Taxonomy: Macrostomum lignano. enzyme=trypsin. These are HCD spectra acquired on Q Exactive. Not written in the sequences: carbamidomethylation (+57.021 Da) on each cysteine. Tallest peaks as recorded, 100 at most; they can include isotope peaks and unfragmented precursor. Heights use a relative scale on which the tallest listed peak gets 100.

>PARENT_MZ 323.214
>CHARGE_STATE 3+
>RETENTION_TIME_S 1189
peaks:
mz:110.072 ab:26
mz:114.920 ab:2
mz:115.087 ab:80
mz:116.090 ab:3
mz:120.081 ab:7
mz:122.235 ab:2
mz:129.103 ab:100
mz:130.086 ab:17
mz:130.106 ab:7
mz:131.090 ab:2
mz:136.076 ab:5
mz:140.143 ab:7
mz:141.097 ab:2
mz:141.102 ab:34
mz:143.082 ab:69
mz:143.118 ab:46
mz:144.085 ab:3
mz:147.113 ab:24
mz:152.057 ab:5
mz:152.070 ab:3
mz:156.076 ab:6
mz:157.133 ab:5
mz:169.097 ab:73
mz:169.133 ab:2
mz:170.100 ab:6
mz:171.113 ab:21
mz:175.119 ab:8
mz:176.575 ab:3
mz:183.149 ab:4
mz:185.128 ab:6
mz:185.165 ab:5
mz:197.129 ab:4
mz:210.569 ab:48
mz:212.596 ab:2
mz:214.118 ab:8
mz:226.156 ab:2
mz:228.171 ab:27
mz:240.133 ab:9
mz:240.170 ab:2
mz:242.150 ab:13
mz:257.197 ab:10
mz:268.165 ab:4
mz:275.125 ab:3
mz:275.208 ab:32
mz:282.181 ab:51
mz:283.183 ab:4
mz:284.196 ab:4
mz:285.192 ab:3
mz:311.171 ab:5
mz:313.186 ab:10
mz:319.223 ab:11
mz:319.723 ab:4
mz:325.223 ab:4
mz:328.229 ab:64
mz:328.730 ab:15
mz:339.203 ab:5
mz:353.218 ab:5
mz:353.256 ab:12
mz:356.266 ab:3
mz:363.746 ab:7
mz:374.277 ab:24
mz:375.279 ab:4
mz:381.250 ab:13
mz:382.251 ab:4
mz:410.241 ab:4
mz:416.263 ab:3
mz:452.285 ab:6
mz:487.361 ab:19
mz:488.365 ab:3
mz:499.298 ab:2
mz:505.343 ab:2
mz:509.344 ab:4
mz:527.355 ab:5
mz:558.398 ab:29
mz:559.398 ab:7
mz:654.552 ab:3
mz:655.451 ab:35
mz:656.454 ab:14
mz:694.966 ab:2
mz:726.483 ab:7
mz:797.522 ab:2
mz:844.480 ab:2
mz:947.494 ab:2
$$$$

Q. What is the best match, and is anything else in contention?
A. VAAAPAIVKK (prob. 99%)

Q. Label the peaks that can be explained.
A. 129.103: y1-H2O; 328.229: y6 2+; 282.181: int(PAI); 143.118: a2; 655.451: y6; 275.208: y2; 558.398: y5; 374.277: y3; 147.113: y1; 171.113: b2; 487.361: y4; 130.086: y1-NH3; 328.730: y6 2+ 13C; 656.454: y6 13C; 242.150: b3; 381.250: int(PAIV); 257.197: y2-H2O; 313.186: b4; 240.133: int(AAP); 214.118: int(AAA); 726.483: y7; 363.746: y7 2+; 559.398: y5 13C; 130.106: y1-H2O 13C; 311.171: int(AAAP); 353.218: int(APAI); 375.279: y3 13C; 283.183: int(PAI) 13C; 509.344: int(PAIVK); 410.241: b5; 382.251: int(PAIV) 13C; 284.196: int(AIV); 488.365: y4 13C; 356.266: y3-H2O; 285.192: a4; 131.090: y1-NH3 13C; 797.522: y8

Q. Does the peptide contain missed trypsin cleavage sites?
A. 1 (after K9).

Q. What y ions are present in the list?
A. y1, y2, y3, y4, y5, y6, y7 and y8.

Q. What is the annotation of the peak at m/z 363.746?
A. What appears at m/z 363.746 is y7 2+, namely the last 7 residues (APAIVKK), charge 2+.